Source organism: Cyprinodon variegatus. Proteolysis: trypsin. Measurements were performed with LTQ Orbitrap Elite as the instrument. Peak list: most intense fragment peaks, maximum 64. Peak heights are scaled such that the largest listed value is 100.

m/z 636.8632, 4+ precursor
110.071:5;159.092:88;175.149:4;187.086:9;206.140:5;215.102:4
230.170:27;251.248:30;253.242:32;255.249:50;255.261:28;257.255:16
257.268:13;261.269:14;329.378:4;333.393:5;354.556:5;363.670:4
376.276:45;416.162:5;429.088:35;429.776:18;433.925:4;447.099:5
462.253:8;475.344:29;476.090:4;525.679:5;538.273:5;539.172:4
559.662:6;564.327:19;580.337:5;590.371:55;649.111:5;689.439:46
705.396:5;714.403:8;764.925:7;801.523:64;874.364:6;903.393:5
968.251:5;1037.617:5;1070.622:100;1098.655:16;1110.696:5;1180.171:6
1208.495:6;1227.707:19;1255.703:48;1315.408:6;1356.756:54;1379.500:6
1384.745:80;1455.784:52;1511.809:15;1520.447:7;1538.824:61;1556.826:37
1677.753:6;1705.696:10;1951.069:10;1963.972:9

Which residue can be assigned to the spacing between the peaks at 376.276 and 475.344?
The spacing of 99.068 matches valine (V), whose residue mass is 99.068.

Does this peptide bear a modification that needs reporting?
Yes. Modification list: a TMT 6/10/11-plex tag on the N-terminus, a TMT 6/10/11-plex tag on K2, deamidation on N6 and a TMT 6/10/11-plex tag on K17.

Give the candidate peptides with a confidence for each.
[+229.1629]-VK[+229.1629]DGPN[+0.9840]GQEATWIVDVK[+229.1629] [0.98]

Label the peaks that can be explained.
b6+ 1070.622, immonium W 159.092, b9+ 1384.745, b3+ 801.523, b11-H2O+ 1538.824, y3+ 590.371, a9+ 1356.756, b10+ 1455.784, b8+ 1255.703, y4+ 689.439, y1+ 376.276, b11+ 1556.826, y2+ 475.344, cleaved tag 230.170, a8+ 1227.707, b7++ 564.327, b4++ 429.776, int. VD 215.102

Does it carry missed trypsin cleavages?
Cleavage was missed after K2, for a total of 1.